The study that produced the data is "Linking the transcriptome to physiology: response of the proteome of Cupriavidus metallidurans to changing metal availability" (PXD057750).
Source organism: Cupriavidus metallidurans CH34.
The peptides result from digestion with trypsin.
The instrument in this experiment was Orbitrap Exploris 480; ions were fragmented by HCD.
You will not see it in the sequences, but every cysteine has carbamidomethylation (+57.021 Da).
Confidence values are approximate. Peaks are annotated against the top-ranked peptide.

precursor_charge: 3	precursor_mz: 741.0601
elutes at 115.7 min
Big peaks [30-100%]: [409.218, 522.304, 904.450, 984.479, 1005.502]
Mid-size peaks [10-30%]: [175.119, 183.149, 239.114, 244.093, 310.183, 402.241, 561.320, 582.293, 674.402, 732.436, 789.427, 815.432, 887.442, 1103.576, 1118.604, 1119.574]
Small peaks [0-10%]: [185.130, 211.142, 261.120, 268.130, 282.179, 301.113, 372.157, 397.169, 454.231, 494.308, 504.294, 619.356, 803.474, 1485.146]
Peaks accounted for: y1+ +R at 175.119, y5+ at 561.320, y6+ +I at 674.402, y7+ +D at 789.427, y8+ +N[+0.9840] at 904.450, y9+ +T at 1005.502, b2+ +HT at 239.114, b4+ +AV at 409.218, b5+ +I at 522.304, b6+ +P at 619.356, b6++ at 310.183, b7+ +I at 732.436, b8+ +A at 803.474, b8++ at 402.241, b11+ +GDQ at 1103.576, b5-H2O+ at 504.294, a5+ at 494.308, IP-CO internal at 183.149, IP internal at 211.142, DQ internal at 244.093, PIA internal at 282.179, GDQ internal at 301.113, PIAGD internal at 454.231
Shortlist:
#1 HTAVIPIAGDQITN[+0.9840]DIAMALR 99%
PTMs: deamidation on N14
Chemical formula: C96H161N27O31S
Calculated mass: 2220.1573 Da
Mass error: +0.5 ppm
Explained intensity: 77%
Bonds covered: 13 of 20
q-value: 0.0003
Precursor neutral mass: 2220.158 Da
Residues the ladder does not order: H1-T2, A3-V4, G9-Q11, A17-L20